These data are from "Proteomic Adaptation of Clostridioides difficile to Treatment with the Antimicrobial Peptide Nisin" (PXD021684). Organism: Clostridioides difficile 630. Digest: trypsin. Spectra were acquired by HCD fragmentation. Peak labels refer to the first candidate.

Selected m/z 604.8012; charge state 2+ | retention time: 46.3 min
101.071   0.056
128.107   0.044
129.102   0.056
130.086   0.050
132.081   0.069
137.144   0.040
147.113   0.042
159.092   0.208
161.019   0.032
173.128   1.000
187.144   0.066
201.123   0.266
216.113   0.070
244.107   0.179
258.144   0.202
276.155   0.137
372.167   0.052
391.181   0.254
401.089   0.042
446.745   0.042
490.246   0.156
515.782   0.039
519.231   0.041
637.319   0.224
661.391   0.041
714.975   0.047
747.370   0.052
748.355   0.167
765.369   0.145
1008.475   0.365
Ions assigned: 147.113 [y1 +K] | 276.155 [y2 +E] | 391.181 [y3 +D] | 490.246 [y4 +V] | 637.319 [y5 +F] | 765.369 [y6 +Q] | 1008.475 [y8 +GW] | 201.123 [b2 +SL] | 258.144 [b3 +G] | 129.102 [y1-18] | 130.086 [y1-17] | 747.370 [y6-18] | 748.355 [y6-17] | 173.128 [a2] | 216.113 [internal GW-28] | 244.107 [internal GW] | 372.167 [internal GWQ] | 519.231 [internal GWQF] | 101.071 [immonium Q] | 159.092 [immonium W]
Sequences that fit: {"SLGWQFVDEK": "99%"}
Calculated monoisotopic mass: 1207.5873 Da; Precursor error: +0.4 ppm; Bond coverage: 8 of 9; Taxon: Clostridioides difficile; Order not shown by the fragments: S1-L2